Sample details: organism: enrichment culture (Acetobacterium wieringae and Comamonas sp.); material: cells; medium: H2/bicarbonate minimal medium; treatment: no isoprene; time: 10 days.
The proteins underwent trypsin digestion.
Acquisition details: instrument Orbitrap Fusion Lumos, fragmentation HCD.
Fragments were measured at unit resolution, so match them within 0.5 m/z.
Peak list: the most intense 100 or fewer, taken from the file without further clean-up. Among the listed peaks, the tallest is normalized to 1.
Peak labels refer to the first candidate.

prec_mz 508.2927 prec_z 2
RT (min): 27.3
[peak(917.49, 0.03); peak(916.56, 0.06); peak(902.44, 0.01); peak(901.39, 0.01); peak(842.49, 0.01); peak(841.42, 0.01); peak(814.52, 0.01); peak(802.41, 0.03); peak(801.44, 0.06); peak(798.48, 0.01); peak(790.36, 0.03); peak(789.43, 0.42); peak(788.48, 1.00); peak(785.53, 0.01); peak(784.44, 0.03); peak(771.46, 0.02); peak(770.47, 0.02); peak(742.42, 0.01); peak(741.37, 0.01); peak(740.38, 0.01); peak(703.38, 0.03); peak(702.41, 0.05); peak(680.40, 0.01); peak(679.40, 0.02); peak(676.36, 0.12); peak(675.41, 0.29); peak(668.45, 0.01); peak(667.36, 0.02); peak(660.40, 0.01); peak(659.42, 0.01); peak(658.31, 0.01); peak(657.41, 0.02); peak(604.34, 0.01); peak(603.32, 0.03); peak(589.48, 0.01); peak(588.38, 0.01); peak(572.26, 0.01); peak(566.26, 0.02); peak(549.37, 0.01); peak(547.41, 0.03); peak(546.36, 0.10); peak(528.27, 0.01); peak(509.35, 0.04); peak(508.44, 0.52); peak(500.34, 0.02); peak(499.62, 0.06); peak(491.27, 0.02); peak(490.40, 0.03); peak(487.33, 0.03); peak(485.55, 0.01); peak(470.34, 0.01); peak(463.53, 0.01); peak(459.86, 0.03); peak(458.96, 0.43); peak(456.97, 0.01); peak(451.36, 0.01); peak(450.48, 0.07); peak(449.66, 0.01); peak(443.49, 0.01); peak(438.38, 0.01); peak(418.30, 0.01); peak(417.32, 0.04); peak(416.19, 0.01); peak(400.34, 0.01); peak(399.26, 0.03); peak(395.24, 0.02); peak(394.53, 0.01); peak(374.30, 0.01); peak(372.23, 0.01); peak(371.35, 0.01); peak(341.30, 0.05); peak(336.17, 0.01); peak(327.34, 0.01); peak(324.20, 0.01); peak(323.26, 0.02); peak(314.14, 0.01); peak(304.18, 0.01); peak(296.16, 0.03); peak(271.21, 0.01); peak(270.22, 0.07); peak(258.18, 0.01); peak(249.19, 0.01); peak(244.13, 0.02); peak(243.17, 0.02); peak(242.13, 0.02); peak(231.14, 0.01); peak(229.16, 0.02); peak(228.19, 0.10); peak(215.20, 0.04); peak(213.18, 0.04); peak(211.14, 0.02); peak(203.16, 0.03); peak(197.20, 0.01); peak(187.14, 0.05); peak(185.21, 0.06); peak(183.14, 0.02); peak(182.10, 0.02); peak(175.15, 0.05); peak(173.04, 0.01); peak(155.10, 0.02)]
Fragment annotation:
* 175.15 = y1
* 417.32 = y3
* 546.36 = y4
* 675.41 = y5
* 788.48 = y6
* 916.56 = y7
* 458.96 = y7^2+
* 228.19 = b2
* 341.30 = b3
* 399.26 = y3-H2O
* 323.26 = b3-H2O
* 418.30 = y3 13C
* 547.41 = y4 13C
* 676.36 = y5 13C
* 789.43 = y6 13C
* 917.49 = y7 13C
Peptide: VKLEELER
Est. probability: 99%
Modified residues: none
Chemical formula: C44H78N12O15
Calculated mass: 1014.5710 Da
Precursor error: -0.1 ppm
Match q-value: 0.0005